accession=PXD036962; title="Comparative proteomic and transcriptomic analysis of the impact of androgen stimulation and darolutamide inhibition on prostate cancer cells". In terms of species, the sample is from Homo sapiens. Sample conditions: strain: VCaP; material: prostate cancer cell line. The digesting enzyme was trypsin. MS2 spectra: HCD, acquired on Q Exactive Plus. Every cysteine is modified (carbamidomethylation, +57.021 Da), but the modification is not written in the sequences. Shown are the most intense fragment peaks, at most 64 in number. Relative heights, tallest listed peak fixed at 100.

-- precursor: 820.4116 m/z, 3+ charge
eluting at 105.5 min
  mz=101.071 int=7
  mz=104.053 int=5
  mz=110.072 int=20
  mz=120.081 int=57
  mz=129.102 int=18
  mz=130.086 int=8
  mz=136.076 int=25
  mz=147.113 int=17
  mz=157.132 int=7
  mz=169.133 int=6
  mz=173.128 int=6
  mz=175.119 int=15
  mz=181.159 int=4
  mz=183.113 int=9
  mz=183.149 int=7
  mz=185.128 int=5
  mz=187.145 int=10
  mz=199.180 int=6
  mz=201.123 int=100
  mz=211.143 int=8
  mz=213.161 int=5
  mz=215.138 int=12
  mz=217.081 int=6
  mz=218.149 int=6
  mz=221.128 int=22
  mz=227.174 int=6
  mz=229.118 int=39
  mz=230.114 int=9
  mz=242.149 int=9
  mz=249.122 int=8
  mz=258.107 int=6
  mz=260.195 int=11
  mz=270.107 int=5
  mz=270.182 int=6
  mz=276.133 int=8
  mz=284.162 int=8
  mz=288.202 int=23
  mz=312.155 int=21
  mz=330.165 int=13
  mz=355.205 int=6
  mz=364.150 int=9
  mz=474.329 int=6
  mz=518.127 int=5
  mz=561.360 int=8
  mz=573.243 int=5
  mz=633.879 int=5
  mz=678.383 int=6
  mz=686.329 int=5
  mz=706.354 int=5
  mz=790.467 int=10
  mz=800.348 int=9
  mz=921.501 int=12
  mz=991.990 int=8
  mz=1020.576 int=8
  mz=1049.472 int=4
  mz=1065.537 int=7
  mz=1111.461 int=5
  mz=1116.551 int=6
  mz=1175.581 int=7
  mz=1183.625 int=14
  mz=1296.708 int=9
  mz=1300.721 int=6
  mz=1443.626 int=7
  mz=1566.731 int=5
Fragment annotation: 201.12 is a2 | 120.08 is Imm-F | 229.12 is b2 | 136.08 is Imm-Y | 221.13 is internal-TF-CO | 312.16 is b3-H2O | 110.07 is Imm-H | 129.10 is y1-H2O | 147.11 is y1 | 1183.63 is y10 | 330.17 is b3 | 921.50 is y8 | 215.14 is internal-LT | 260.20 is y2 | 187.15 is y3++ | 790.47 is y7 | 364.15 is internal-TFD | 1296.71 is y11 | 230.11 is internal-TQ | 130.09 is y1-NH3 | 249.12 is internal-TF | 561.36 is y5 | 1020.58 is y9 | 991.99 is y17++ | 101.07 is Imm-Q | 1065.54 is y18++ | 227.17 is internal-LL | 199.18 is internal-LL-CO | 474.33 is y4 | 104.05 is Imm-M | 573.24 is b10-H2O++
Interpretation: DLTFDGTFEHLYVMTQSTLLK
Reliability: 99%
Precursor error: +1.6 ppm; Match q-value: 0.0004; Protein: Plexin-B1 (PLXNB1, O43157); Species: Homo sapiens; Measured neutral mass: 2458.213 Da; Stretches of unproven order: D1-L2, D5-H10, T15-Q16